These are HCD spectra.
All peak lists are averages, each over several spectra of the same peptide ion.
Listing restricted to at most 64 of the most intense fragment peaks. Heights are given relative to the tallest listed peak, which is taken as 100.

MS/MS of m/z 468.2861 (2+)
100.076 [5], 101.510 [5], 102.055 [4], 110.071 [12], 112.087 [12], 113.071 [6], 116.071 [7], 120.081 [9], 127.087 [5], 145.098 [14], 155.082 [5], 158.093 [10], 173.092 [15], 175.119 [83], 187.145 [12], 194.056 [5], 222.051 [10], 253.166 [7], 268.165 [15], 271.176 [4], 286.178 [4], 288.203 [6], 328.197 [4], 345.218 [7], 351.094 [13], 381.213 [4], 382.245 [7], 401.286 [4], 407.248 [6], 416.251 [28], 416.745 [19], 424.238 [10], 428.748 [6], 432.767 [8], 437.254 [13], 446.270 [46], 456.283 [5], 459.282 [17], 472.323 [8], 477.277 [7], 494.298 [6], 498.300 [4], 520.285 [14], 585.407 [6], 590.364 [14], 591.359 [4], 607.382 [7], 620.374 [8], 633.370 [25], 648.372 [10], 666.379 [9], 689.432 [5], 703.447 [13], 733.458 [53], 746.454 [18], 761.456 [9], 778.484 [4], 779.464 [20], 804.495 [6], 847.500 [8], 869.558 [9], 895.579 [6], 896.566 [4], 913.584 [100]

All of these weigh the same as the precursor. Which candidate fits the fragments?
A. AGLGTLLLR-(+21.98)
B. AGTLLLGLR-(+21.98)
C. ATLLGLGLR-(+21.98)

C.

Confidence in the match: very strong
Peak annotations:
ion	m/z
y7^2+	382.245
y8^2+	432.767
b2	173.092
b3	286.178
b5	456.283
y5-NH3	520.285
y6-NH3	633.370
y7-NH3	746.454
y8-NH3	847.500
b2-H2O	155.082
b3-H2O	268.165
a2	145.098
precursor-H2O^2+	459.282
Imm-R-NH3	112.087